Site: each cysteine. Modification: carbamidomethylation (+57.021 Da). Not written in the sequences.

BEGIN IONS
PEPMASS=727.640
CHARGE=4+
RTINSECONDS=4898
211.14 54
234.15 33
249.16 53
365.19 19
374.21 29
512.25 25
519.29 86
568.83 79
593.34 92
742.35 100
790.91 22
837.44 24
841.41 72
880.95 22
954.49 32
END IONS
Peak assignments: y2 +SK (234.15) | y3 +M (365.19) | y4 +F (512.25) | y6 +TE (742.35) | y7 +V (841.41) | y8 +I (954.49) | b5 (593.34) | b9²⁺ (519.29) | b10²⁺ +V (568.83) | b14²⁺ (790.91) | int(PL) (211.14) | int(PLY) (374.21)
Possible peptides:
* HDKLVPLYAVVSEEPIYIVTEFMSK	probable, 90%
Calculated mass: 2906.5140 Da
Intensity explained: 87%
Bond coverage: 10 of 24
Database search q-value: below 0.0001
Protein: Tyrosine-protein kinase Yes (Yes1, Q04736)
Protein positions: 327-351
Organism: Mus musculus
Order not fixed by the main ion series: H1-V5, P6-A9, V11-E14, P15-Y17, T20-E21, S24-K25

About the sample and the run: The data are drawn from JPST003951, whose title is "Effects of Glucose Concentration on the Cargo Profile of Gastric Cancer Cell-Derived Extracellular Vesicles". Biological source: Mus musculus. Experimental condition: strain: GAN-KP gastric cancer cells; material: extracellular vesicles from conditioned medium. The protease here was trypsin. For these measurements the instrument was Q Exactive.